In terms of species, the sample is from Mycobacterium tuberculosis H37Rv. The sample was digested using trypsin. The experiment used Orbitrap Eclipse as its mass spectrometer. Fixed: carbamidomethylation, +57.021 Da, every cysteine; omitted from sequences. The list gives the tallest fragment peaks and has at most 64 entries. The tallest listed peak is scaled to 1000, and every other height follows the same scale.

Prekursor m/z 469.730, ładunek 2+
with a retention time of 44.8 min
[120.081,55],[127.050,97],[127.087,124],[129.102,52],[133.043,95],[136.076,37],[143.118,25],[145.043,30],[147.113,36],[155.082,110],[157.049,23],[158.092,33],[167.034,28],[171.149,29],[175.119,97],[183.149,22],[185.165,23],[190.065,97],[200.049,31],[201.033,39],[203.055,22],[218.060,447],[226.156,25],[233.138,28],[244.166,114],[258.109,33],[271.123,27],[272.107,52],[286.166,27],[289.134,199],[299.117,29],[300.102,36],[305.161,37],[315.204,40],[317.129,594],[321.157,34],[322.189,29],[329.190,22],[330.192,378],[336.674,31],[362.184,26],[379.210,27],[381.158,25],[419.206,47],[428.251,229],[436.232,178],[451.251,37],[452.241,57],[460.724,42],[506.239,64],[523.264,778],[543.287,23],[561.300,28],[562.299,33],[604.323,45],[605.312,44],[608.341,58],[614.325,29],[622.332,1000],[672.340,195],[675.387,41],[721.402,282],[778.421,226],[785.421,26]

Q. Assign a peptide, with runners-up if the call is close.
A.
* CGVVSGGFR (0.99)

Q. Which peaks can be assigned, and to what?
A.
  175.119 y1
  322.189 y2
  379.210 y3
  436.232 y4
  523.264 y5
  622.332 y6
  721.402 y7
  778.421 y8
  218.060 b2
  317.129 b3
  158.092 y1-NH3
  305.161 y2-NH3
  362.184 y3-NH3
  419.206 y4-NH3
  506.239 y5-NH3
  604.323 y6-H2O
  200.049 b2-H2O
  299.117 b3-H2O
  133.043 a1
  190.065 a2
  289.134 a3
  460.724 p-H2O++
  120.081 immonium F

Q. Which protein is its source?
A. Phosphoserine phosphatase SerB2 (serB2, O53289), residues 269 to 277.

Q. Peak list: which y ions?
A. y1, y2, y3, y4, y5, y6, y7 and y8.

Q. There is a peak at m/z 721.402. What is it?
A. The peak at m/z 721.402 is assigned to y7, which represents the last 7 residues (VVSGGFR), charge 1+.